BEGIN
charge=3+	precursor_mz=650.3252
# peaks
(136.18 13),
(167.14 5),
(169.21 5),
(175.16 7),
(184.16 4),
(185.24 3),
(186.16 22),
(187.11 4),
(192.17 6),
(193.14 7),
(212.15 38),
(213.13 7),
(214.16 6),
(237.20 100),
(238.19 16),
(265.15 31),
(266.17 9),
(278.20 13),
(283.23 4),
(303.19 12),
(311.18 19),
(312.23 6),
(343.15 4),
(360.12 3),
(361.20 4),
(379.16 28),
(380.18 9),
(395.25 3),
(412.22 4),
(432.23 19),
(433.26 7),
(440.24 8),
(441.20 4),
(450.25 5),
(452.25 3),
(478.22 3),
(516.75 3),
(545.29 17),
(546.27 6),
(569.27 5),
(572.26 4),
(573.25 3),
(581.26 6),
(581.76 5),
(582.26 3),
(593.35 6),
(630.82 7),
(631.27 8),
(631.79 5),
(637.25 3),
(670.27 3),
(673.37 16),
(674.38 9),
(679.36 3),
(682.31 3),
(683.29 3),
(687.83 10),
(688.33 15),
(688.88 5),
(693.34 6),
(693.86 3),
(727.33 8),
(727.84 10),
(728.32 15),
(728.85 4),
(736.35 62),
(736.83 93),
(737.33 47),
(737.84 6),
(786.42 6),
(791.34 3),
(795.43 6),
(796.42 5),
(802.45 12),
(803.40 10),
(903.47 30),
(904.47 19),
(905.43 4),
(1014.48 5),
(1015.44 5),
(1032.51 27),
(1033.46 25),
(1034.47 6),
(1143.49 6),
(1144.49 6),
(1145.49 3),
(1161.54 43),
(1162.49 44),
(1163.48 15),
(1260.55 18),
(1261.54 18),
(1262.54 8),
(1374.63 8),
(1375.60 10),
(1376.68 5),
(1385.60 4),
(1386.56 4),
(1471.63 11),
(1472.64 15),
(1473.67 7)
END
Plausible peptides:
1) TYNVPNVEETEKIEGAR, secure
PTMs: none
Precursor error: -0.0 ppm
Explained intensity: 50%
Bond coverage: 14 of 16
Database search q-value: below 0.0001
Protein: 4-hydroxy-tetrahydrodipicolinate reductase (dapB, Q10YI1)
Measured neutral mass: 1947.954 Da
Stretches of unproven order: T1-Y2, G15-A16
Peak identities: 237.20 a(2), 736.83 y(13)++, 1161.54 y(10), 265.15 b(2), 903.47 y(8), 379.16 b(3), 1032.51 y(9), 904.47 y(8) isotope, 432.23 y(4), 1260.55 y(11), 1261.54 y(11) isotope, 545.29 y(5), 673.37 y(6), 688.33 y(12)++, 136.18 imm. Y, 802.45 y(7), 303.19 y(3), 1471.63 y(13), 380.18 b(3) isotope, 674.38 y(6) isotope, 631.27 y(11)++, 727.33 y(13)-H2O++, 1374.63 y(12), 433.26 y(4) isotope, 175.16 y(1), 581.26 y(10)++, 1144.49 y(10)-NH3, 546.27 y(5) isotope, 1014.48 y(9)-H2O, 361.20 b(3)-H2O, 1145.49 y(10)-NH3 isotope, 516.75 y(9)++, 452.25 y(8)++, 693.86 b(12)-H2O++, 478.22 b(4)

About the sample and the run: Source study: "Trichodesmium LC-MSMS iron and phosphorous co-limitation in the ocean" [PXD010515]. The sample was prepared from Trichodesmium erythraeum IMS101. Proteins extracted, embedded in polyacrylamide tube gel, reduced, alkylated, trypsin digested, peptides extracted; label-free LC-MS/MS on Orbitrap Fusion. Conditions of this sample: strain: IMS101. The enzyme used for digestion was trypsin. Instrument: Orbitrap Fusion. Low-resolution MS/MS; allow 0.5 m/z on fragment masses.